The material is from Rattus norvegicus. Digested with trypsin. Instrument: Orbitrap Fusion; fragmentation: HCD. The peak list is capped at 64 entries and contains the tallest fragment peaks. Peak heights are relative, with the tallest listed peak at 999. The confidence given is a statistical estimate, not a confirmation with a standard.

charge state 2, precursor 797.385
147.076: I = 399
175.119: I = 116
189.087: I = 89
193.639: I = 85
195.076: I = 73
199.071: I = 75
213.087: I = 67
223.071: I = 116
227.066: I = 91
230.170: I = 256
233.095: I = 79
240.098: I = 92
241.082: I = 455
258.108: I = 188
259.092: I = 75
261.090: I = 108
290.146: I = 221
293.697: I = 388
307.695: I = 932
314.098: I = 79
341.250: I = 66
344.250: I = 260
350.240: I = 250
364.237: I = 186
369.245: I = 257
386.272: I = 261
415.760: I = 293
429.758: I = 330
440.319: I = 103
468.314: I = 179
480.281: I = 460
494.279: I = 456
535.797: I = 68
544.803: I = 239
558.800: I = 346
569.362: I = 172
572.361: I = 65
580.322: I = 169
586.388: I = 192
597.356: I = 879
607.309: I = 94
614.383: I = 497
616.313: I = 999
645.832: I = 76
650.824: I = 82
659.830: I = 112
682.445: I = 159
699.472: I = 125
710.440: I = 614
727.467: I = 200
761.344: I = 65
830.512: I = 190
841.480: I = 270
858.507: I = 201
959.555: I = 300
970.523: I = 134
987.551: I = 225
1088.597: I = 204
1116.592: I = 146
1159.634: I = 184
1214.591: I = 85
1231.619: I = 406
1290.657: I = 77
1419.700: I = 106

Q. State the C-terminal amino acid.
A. Glutamine (Q).

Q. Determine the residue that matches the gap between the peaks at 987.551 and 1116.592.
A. The gap is 129.041, which matches glutamate (E), residue mass 129.043.

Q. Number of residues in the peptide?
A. Its length is 11 residues.

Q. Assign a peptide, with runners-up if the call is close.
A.
1) [TMT6plex]-RVEIMEEDSEQ (confident, 99%)

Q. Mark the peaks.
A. 616.313 [b8 2+], 597.356 [b3-NH3], 710.440 [b4-NH3], 614.383 [b3], 494.279 [b6 2+], 1231.619 [b8], 147.076 [y1], 558.800 [b7 2+], 429.758 [b5 2+], 959.555 [a6], 841.480 [b5-NH3], 386.272 [b1], 230.170 [cleaved tag], 987.551 [b6], 1088.597 [a7], 858.507 [b5], 727.467 [b4], 586.388 [a3], 830.512 [a5], 258.108 [y2-H2O], 468.314 [b2-NH3], 1116.592 [b7], 970.523 [b6-NH3], 699.472 [a4], 659.830 [b9 2+], 261.090 [internal-ME], 607.309 [b8-H2O 2+], 1214.591 [b8-NH3], 650.824 [b9-H2O 2+], 233.095 [internal-ME-CO], 259.092 [y2-NH3]

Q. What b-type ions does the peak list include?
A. b1, b3, b4, b5, b6, b7, b8 and b9.

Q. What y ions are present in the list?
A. y1.

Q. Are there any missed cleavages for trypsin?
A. 1 found, after R1.

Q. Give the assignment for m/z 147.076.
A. The ion observed at m/z 147.076 is y1. It represents the last residue (Q), charge 1+.